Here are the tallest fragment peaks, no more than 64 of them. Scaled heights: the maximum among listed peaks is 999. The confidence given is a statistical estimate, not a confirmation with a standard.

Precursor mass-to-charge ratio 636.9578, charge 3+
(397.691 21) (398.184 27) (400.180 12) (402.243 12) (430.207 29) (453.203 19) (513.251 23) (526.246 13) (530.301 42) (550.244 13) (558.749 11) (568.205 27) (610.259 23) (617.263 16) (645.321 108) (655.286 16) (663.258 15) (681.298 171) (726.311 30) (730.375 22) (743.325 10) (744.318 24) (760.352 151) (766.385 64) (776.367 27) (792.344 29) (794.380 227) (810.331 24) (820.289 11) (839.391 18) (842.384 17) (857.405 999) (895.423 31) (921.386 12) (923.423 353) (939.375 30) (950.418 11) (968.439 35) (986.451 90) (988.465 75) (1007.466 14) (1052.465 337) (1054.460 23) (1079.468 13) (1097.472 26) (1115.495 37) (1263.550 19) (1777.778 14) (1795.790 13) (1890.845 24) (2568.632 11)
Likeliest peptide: LM[+15.9949]HPDALEEPDDQNRI 98%
Precursor mass error: -8.8 ppm; Protein: Low affinity immunoglobulin gamma Fc region receptor II-b (FCGR2B, P31994); Residues: 295-310; Protein's organism: Homo sapiens
Interpreted peaks: 857.405: y7; 923.423: b8; 1052.465: b9; 794.380: b7; 681.298: b6; 760.352: y6; 645.321: y5; 986.451: y8; 988.465: b9-CH4SO; 766.385: a7; 530.301: y4; 1115.495: y9; 968.439: y8-H2O; 895.423: a8; 726.311: internal PDDQNR; 776.367: b7-H2O; 398.184: b3; 1097.472: y9-H2O; 610.259: b5; 730.375: b7-CH4SO; 397.691: b7(2+); 453.203: b8-H2O(2+); 839.391: y7-H2O; 655.286: internal PDALEE; 1777.778: b15; 1795.790: y15; 526.246: internal PDALE; 402.243: y3; 743.325: y6-NH3

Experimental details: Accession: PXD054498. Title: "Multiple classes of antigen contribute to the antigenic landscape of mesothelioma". The sample was taken from Homo sapiens. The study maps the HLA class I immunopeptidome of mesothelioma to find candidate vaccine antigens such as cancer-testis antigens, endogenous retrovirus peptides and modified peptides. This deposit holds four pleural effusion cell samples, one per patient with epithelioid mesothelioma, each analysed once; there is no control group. Sample conditions: material: pleural effusion cells; clinical group: epithelioid malignant pleural mesothelioma; extract: HLA class I peptides (W6/32 immunoprecipitation). Sample preparation did not include digestion with a protease. The peptides were measured on Bruker Daltonics timsTOF series.